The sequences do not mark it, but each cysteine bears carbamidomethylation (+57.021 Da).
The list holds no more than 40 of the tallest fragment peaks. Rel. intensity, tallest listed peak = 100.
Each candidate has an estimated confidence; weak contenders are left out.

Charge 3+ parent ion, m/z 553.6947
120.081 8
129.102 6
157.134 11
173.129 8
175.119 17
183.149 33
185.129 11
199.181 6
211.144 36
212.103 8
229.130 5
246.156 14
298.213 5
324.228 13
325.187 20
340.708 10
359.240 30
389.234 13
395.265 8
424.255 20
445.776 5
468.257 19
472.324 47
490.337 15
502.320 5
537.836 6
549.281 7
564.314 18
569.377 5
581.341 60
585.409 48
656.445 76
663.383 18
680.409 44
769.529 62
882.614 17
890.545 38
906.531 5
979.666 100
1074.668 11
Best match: KQPNLVPLLALLLAR
Est. probability: 99%
Molecular formula: C78H139N21O18 | Theoretical neutral mass: 1658.0607 Da | Precursor error: +0.9 ppm | Cleavages seen: 11 of 14 | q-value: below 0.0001 | Residues whose order the peaks leave open: K1-N4
Explained peaks:
120.081 8 b2-H2O++
129.102 6 ?
157.134 11 int. LA-CO
173.129 8 ?
175.119 17 y1+
183.149 33 int. PL-CO
185.129 11 int. LA
199.181 6 ?
211.144 36 int. PL
212.103 8 int. PN
229.130 5 y2-NH3+
246.156 14 y2+
298.213 5 int. LLA
324.228 13 int. PLL
325.187 20 int. PNL
340.708 10 b6++
359.240 30 y3+
389.234 13 b7++
395.265 8 int. PLLA
424.255 20 int. PNLV
445.776 5 b8++
468.257 19 b4+
472.324 47 y4+
490.337 15 y9++
502.320 5 b9++
537.836 6 b10++
549.281 7 ?
564.314 18 b5-NH3+
569.377 5 ?
581.341 60 b5+
585.409 48 y5+
656.445 76 y6+
663.383 18 b6-NH3+
680.409 44 b6+
769.529 62 y7+
882.614 17 y8+
890.545 38 b8+
906.531 5 ?
979.666 100 y9+
1074.668 11 b10+

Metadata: The sample was sourced from Cupriavidus necator H16. Experimental condition: strain: H16 (DSM 428); genome: GCA_000009285.2; material: whole cells; setting: chemostat steady state; medium: minimal medium, ammonium limitation (fructose carbon source); dilution rate: 0.25 per hour. Protein cleavage by trypsin. Instrument: Q Exactive HF (fragmentation by HCD).